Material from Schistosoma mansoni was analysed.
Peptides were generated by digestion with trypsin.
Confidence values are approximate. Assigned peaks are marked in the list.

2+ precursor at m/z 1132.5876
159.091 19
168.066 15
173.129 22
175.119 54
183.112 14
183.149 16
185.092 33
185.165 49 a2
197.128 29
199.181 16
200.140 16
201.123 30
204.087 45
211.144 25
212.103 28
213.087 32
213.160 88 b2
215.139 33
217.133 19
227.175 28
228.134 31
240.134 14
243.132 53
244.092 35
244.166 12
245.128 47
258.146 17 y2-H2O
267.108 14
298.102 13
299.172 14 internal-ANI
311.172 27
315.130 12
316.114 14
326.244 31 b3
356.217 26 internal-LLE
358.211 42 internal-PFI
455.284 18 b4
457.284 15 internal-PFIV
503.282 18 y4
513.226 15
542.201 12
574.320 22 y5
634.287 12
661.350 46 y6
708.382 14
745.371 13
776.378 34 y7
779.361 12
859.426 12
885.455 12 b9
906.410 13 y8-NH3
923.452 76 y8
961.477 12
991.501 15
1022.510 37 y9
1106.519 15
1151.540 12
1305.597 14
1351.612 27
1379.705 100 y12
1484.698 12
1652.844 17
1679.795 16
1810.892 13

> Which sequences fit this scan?
VLLEMGGNAPFIVFDSANIEK
Chance of being right: 0.99

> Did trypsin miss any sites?
No.

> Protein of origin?
Putative succinate semialdehyde dehydrogenase (A0A3Q0KRE5), residues 296 to 316.

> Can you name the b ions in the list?
b2, b3, b4 and b9.

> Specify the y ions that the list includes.
y4, y5, y6, y7, y8, y9 and y12.